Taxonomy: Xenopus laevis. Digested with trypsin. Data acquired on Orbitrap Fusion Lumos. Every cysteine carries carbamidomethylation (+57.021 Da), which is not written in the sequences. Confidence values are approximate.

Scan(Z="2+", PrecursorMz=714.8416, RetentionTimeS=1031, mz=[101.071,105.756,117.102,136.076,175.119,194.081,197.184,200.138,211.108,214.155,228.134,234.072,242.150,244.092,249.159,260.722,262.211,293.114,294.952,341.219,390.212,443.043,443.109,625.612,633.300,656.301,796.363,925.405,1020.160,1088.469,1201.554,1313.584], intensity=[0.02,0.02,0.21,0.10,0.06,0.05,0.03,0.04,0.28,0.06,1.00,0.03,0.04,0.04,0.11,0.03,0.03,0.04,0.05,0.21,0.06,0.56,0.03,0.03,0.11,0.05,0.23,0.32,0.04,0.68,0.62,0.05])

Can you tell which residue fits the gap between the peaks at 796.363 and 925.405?
gap=129.042; residue=glutamate (E); residue mass=129.043

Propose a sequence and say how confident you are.
VQIYEYNENTR (0.99)

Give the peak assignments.
228.134 -> b2, 1088.469 -> y8, 1201.554 -> y9, 925.405 -> y7, 211.108 -> b2-NH3, 796.363 -> y6, 341.219 -> b3, 633.300 -> y5, 136.076 -> Y immonium, 390.212 -> y3, 214.155 -> internal QI-CO, 175.119 -> y1, 656.301 -> y10-H2O²⁺, 242.150 -> internal QI, 293.114 -> internal YE, 200.138 -> a2, 244.092 -> internal NE, 101.071 -> Q immonium

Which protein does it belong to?
Nucleoporin SEH1-A (seh1l-a, Q4FZW5), residues 197 to 207 (not unique: other genes encoding it, 4).